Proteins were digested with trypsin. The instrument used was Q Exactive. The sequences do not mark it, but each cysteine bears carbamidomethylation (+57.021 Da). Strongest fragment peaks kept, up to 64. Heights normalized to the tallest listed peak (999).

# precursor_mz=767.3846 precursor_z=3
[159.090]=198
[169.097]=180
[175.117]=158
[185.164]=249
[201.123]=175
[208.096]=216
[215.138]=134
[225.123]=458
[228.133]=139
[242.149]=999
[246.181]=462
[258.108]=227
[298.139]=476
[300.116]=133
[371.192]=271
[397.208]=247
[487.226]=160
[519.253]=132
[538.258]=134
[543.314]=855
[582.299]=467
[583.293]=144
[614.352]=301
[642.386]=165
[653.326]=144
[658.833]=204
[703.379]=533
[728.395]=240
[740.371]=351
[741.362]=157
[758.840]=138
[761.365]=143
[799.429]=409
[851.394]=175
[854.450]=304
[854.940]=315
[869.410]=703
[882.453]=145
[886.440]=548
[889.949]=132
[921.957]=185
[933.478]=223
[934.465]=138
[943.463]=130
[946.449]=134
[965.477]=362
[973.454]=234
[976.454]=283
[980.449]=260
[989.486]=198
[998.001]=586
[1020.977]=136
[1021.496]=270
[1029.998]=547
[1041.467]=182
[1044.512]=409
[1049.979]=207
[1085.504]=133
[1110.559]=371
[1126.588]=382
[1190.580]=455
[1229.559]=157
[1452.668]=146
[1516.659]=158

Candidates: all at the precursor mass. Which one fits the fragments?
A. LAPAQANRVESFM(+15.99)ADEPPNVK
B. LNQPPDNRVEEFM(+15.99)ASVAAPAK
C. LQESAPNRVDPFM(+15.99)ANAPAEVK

The answer is C, LQESAPNRVDPFM(+15.99)ANAPAEVK.

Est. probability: 99%
Fragment ions: y2 = 246.181, y5 = 543.314, y6 = 614.352, y7 = 728.395, y8 = 799.429, y11 = 1190.580, y16^2 = 886.440, y17^2 = 921.957, y18^2 = 965.477, y19^2 = 1029.998, b2 = 242.149, b3 = 371.192, b10 = 1110.559, y10-H2O^2 = 538.258, y11-CH4SO = 1126.588, y16-CH4SO^2 = 854.450, y18-CH4SO^2 = 933.478, y19-CH4SO^2 = 998.001, y19-NH3^2 = 1021.496, y20-NH3^2 = 1085.504, b2-NH3 = 225.123, int. AP = 169.097, int. QE = 258.108, int. PAE = 298.139, int. PAEV = 397.208, int. PNRVD = 582.299